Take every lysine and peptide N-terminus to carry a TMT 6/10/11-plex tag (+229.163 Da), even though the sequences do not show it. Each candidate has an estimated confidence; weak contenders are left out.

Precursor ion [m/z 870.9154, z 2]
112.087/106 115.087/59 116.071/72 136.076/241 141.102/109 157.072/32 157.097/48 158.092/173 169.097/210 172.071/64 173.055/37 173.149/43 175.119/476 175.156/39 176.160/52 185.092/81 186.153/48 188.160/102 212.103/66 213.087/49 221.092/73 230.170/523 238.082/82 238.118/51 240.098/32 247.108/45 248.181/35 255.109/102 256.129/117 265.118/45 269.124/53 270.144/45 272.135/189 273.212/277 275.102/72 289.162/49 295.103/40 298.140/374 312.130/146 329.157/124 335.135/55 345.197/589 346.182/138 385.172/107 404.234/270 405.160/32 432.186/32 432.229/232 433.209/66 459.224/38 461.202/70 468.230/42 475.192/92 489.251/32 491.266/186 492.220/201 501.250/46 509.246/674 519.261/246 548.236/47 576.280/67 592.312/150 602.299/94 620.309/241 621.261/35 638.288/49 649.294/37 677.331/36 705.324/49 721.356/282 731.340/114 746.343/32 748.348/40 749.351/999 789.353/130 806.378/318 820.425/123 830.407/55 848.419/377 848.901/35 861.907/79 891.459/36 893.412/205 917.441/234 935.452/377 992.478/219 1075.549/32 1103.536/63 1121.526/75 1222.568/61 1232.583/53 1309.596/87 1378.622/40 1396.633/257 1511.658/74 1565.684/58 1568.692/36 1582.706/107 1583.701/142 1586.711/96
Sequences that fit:
- DSSTEVSPAEYGNR | very strong, 99%
Modified residues: only the fixed ones; Formula: C69[13C]4H114N19[15N]O29; Calculated mass: 1739.8165 Da; Precursor error: -0.2 ppm; Explained intensity: 79%; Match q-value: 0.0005; Protein match: Low-temperature-induced 65 kDa protein (KIW84_012911, A0A9D5BIT4); Location: 856-869; Taxon: Pisum sativum; Measured neutral mass: 1739.816 Da; Residues the ladder does not order: P8-A9
Explained peaks: y1 at 175.119, y2 at 289.162, y3 at 346.182, y4 at 509.246, y5 at 638.288, y7 at 806.378, y8 at 893.412, y9 at 992.478, y10 at 1121.526, y11 at 1222.568, y12 at 1309.596, y13 at 1396.633, b1 at 345.197, b2 at 432.229, b3 at 519.261, b4 at 620.309, b5 at 749.351, b6 at 848.419, b7 at 935.452, b9 at 1103.536, b10 at 1232.583, y1-NH3 at 158.092, y2-NH3 at 272.135, y3-NH3 at 329.157, y4-NH3 at 492.220, y5-NH3 at 621.261, y7-NH3 at 789.353, y13-H2O at 1378.622, b3-H2O at 501.250, b4-H2O at 602.299, b5-H2O at 731.340, b6-H2O at 830.407, b7-H2O at 917.441, a2 at 404.234, a3 at 491.266, a4 at 592.312, a5 at 721.356, a6 at 820.425, a9 at 1075.549, precursor-H2O++ at 861.907, int(PA-CO) at 141.102, int(SP-CO) at 157.097, int(PA) at 169.097, int(GN) at 172.071, int(SP) at 185.092, int(YG) at 221.092, int(SPA-H2O) at 238.118, int(SPA) at 256.129, int(PAE) at 298.140, int(YGN) at 335.135, int(SPAE) at 385.172, int(SSTE) at 405.160, int(PAEY) at 461.202, R-NH3 immonium at 112.087, Y immonium at 136.076, intact tag at 230.170

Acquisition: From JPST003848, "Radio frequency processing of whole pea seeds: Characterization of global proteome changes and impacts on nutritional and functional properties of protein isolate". The sample analysed here came from Lathyrus oleraceus subsp. oleraceus. Conditions of this sample: material: seed protein isolate. Cleavage enzyme: trypsin. Acquired on Q Exactive with HCD.